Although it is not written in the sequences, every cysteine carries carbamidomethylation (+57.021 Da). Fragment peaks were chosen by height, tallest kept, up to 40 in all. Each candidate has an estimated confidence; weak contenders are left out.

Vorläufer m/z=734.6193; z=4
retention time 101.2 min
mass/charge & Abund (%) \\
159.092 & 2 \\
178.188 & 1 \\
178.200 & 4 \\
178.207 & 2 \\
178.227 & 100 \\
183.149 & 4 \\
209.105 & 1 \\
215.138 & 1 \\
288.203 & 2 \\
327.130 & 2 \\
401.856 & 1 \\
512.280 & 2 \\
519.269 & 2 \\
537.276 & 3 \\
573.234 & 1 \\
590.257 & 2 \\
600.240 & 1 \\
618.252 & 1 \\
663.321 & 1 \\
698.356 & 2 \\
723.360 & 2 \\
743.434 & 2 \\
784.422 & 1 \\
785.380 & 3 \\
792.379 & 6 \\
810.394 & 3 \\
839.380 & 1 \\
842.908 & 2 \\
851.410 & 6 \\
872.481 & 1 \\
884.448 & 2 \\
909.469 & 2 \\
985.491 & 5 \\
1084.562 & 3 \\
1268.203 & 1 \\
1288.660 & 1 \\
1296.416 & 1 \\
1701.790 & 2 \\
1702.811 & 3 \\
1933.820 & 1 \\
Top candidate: AHGGTIWSITPIPNDSGFVTVSADHEVK (prob. 0.90)
Mods: none | Formula: C131H199N35O42 | Precursor error: -1.1 ppm | Explained intensity: 26% | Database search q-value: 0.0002 | Neutral mass: 2934.448 Da | Residues the ladder does not order: A1-H2, G3-I6, I9-I12, P13-S16, G17-F18, A23-D24, H25-K28
Fragment assignments: y16^2 at 851.410, b8-H2O at 792.379, y9 at 985.491, y10 at 1084.562, y7 at 785.380, b8 at 810.394, b6 at 537.276, y8 at 884.448, y16-NH3^2 at 842.908, y6 at 698.356, b7 at 723.360, y16 at 1701.790, b6-H2O at 519.269, imm W at 159.092, int(PND) at 327.130, y4 at 512.280, y12 at 1288.660, int(PNDSGF) at 618.252, b2 at 209.105

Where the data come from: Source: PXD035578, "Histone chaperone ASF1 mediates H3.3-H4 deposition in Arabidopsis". Origin (species): Arabidopsis thaliana. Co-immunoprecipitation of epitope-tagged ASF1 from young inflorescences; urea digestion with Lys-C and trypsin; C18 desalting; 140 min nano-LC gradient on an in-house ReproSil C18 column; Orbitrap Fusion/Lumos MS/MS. Protease used: trypsin. Ion dissociation was performed by HCD.